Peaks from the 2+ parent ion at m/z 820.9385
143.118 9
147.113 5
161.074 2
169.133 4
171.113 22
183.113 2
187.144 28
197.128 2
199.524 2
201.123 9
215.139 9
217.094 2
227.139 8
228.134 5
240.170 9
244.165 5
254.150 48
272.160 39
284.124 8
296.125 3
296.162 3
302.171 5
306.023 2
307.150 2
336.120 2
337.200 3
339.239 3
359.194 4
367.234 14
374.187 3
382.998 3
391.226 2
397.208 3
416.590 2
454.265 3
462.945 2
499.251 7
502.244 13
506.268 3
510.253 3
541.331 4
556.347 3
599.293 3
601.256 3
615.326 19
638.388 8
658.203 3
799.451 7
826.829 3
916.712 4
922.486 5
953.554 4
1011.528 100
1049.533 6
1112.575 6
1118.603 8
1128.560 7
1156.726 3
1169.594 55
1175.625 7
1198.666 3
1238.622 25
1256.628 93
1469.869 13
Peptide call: ITGLSTIDFRAGFSR 0.65
What each peak is: 1256.63: y11, 1169.59: y10, 254.15: b3-H2O, 272.16: b3, 187.14: a2, 1238.62: y11-H2O, 171.11: int. GL, 367.23: b4-H2O, 143.12: int. GL-CO, 215.14: b2, 201.12: int. LS, 1175.63: b11, 244.17: a3, 302.17: int. LST, 454.27: b5-H2O, 197.13: b2-H2O, 183.11: int. LS-H2O

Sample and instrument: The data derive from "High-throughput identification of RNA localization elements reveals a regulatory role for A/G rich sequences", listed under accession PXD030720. The origin of the sample is Mus musculus. Sample conditions: material: RNA pull-down eluate from differentiated neuronal cell lysate; extract: desthiobiotinylated RNA affinity purification. Peptides were generated by digestion with trypsin. Data acquired on Q Exactive HF. Processing: isotope clusters collapsed and converted to charge 1; other peaks left as measured.